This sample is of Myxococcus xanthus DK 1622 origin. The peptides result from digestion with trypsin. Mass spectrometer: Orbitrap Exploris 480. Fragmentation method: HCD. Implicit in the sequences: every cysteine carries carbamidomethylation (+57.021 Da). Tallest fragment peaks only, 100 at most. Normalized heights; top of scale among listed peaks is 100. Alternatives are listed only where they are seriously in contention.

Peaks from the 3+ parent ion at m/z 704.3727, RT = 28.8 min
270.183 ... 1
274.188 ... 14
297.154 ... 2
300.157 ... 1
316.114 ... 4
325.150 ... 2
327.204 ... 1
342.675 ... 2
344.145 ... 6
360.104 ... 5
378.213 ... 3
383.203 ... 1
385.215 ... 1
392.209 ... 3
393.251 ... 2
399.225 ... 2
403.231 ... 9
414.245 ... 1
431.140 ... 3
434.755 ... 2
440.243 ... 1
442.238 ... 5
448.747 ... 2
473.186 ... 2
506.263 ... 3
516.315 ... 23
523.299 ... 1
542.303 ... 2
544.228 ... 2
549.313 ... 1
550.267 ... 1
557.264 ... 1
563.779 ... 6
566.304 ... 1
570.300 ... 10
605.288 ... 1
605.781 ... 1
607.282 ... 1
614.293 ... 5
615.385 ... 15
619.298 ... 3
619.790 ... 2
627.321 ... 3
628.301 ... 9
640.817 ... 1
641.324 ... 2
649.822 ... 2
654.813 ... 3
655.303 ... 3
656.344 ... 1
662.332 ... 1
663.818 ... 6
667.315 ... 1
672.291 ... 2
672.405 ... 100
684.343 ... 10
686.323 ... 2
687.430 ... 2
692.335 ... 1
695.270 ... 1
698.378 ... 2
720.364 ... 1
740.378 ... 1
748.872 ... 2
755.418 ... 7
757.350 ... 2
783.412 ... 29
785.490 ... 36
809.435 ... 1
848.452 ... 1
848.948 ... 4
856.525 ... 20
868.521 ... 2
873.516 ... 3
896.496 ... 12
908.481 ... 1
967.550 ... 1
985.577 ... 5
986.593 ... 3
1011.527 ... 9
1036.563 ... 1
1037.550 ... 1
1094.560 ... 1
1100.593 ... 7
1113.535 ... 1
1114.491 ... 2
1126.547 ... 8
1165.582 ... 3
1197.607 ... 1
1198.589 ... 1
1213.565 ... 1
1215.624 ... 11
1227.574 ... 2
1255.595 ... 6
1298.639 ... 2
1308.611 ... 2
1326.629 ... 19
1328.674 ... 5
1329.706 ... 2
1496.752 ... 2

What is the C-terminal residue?
Arginine (R)

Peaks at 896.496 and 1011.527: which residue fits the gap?
Here the gap is 115.031, a match for aspartate (D) with its residue mass of 115.027.

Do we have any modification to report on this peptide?
No, nothing to report.

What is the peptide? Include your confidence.
GREVQGGVLDDEALGVIEVR
Posterior probability: 0.99
Alternatives: none in contention

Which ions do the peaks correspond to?
274.19 = y2, 403.23 = y3, 516.32 = y4, 615.39 = y5, 672.41 = y6, 785.49 = y7, 393.25 = y7++, 856.53 = y8, 985.58 = y9, 1100.59 = y10, 1215.62 = y11, 442.24 = b4, 570.30 = b5, 627.32 = b6, 684.34 = b7, 342.68 = b7++, 783.41 = b8, 392.21 = b8++, 896.50 = b9, 448.75 = b9++, 1011.53 = b10, 506.26 = b10++, 1126.55 = b11, 563.78 = b11++, 1255.60 = b12, 628.30 = b12++, 1326.63 = b13, 663.82 = b13++, 720.36 = b14++, 748.87 = b15++, 967.55 = y9-H2O, 1197.61 = y11-H2O, 1198.59 = y11-NH3, 656.34 = y12-NH3++, 667.32 = b7-NH3, 383.20 = b8-H2O++, 440.24 = b9-NH3++, 619.30 = b12-H2O++, 619.79 = b12-NH3++, 1308.61 = b13-H2O, 654.81 = b13-H2O++, 655.30 = b13-NH3++, 414.25 = a4, 542.30 = a5, 755.42 = a8, 1298.64 = a13, 698.38 = prec-H2O+++, 270.18 = GVL internal, 316.11 = DEA internal, 327.20 = GGVL internal, 344.15 = LDD internal, 360.10 = DDE internal, 399.23 = GVIE internal, 431.14 = DDEA internal, 473.19 = LDDE internal